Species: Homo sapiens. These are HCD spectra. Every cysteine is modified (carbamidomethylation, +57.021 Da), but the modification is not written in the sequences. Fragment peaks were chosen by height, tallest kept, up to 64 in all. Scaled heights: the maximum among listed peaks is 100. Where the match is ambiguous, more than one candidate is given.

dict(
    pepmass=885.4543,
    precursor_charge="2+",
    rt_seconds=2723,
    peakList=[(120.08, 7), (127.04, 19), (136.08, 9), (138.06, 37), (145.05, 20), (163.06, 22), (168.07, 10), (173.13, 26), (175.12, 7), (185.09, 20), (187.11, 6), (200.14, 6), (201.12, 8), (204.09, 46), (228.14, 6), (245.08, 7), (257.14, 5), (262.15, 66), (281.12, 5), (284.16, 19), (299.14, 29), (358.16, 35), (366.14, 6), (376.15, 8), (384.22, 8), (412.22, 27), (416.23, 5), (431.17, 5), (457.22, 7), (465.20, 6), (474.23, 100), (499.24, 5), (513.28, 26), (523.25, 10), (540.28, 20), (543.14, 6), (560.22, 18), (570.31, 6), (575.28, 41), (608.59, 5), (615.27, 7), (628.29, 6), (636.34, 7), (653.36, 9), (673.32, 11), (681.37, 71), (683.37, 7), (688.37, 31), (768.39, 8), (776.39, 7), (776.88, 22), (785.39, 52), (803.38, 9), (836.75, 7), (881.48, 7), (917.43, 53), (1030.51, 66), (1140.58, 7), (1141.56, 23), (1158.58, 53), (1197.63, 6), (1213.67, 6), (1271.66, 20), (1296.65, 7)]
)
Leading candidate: SLPSNLQLNDLTPDSR (confidence 99%)
Modified residues: none
Molecular formula: C74H124N22O28
Organism: Homo sapiens
Residues whose order the peaks leave open: S1-L2, P3-N5, P13-D14
Identified fragments:
- a2, 173.13
- y1, 175.12
- int(PS), 185.09
- int(NL-CO), 200.14
- b2, 201.12
- int(NL), 228.14
- y2, 262.15
- int(PSN-H2O), 281.12
- int(PSN), 299.14
- int(LPSN), 412.22
- y4, 474.23
- b5, 499.24
- int(PSNLQ), 540.28
- y5, 575.28
- y11 2+, 636.34
- int(PSNLQL), 653.36
- y6, 688.37
- y14-H2O 2+, 776.39
- y14-NH3 2+, 776.88
- y14 2+, 785.39
- y7, 803.38
- y8, 917.43
- y9, 1030.51
- y10-H2O, 1140.58
- y10-NH3, 1141.56
- y10, 1158.58
- y11, 1271.66
- b12, 1296.65